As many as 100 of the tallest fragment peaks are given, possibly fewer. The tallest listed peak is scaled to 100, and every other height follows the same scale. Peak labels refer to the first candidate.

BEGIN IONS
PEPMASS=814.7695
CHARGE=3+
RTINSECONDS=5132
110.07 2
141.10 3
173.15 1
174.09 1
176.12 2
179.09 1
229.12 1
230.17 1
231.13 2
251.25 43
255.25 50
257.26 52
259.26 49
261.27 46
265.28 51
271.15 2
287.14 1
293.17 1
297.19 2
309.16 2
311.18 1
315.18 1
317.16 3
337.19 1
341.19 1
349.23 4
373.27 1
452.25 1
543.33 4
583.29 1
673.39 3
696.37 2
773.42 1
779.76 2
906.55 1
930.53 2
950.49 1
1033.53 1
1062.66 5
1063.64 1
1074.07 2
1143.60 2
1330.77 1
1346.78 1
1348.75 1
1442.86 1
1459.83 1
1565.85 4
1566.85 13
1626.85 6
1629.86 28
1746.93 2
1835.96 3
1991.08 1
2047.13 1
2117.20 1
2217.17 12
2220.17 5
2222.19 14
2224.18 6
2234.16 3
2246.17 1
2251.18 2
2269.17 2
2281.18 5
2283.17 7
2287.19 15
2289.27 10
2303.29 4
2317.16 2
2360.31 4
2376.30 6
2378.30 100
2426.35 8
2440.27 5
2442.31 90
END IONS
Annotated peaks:
* 543.33 = y5
* 1062.66 = y7 +SK(tmtpro)
* 673.39 = y10²⁺ +PAD
* 1459.83 = y11 +N
* 1746.93 = y14 +GET
* 1991.08 = y16 +ML
* 452.25 = b1 +(tmtpro)-M(ox)
* 583.29 = b2 +M
* 696.37 = b3 +L
* 950.49 = b12²⁺
* 2251.18 = b16-NH3
* 2442.31 = prec
Potential peptides:
1. (tmtpro)-M(ox)MLGETNPADSK(tmtpro)PGTIR (strong, 90%)
Calculated mass: 2441.2904 Da
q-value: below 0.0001
Source protein: Nucleoside diphosphate kinase (LOC100765627, G3HBD3)
Taxon: Cricetulus griseus
Measured neutral mass: 2441.287 Da
Residues whose order the peaks leave open: G4-T6, P8-D10, S11-K12, P13-R17

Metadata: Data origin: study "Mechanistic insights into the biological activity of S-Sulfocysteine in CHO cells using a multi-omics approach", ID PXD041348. Sample origin: Cricetulus griseus. Experimental condition: run type: fraction series; strain: CHO-K1 GS; material: cells; extract: tryptic peptides, high pH reversed-phase fraction; fraction: fraction 3. Digestion enzyme: trypsin. Instrument | timsTOF Pro.